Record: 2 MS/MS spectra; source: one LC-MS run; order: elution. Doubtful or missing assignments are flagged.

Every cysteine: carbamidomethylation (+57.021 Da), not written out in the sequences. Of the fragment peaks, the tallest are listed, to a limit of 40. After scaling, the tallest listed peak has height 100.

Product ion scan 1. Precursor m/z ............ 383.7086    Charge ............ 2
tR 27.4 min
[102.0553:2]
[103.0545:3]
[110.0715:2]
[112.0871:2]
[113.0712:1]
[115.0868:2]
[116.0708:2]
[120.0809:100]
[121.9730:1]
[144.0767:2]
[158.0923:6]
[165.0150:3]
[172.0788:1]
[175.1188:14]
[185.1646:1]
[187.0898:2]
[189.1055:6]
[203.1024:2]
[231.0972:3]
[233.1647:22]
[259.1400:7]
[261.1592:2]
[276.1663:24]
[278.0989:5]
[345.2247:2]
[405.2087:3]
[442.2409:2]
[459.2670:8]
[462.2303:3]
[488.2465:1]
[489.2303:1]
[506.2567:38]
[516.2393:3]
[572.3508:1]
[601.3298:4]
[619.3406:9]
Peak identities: none
Sequence: unassigned

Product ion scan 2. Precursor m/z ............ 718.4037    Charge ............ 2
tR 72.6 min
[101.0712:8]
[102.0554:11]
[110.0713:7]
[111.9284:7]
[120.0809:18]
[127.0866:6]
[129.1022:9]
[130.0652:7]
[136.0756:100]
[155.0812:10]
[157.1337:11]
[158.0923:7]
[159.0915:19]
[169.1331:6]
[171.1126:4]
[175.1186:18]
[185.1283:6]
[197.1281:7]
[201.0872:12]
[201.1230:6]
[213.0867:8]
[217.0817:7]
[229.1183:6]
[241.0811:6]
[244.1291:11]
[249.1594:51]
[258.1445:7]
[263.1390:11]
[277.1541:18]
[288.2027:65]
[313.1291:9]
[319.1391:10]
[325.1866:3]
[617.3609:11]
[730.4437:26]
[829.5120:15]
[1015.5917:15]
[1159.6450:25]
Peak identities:
136.0756,Imm-Y
158.0923,y1-17
159.0915,Imm-W
171.1126,int. LG
175.1186,y1
201.1230,int. ID-28
229.1183,int. ID
249.1594,a2
258.1445,int. LGS
277.1541,b2
288.2027,y2
617.3609,y5
730.4437,y6
829.5120,y7
1015.5917,y8
1159.6450,y10
Sequence: YLGSWVLTIDLR, 0.95

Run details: The origin of the sample is Synechococcus elongatus PCC 7942 = FACHB-805. Sample conditions: strain: PCC 7942; material: isolated thylakoid membranes; genotype: wild type; medium: BG11; treatment: growth light (40 µmol photons m-2 s-1); time: 14 days. Proteolysis: trypsin. The data come from Q Exactive.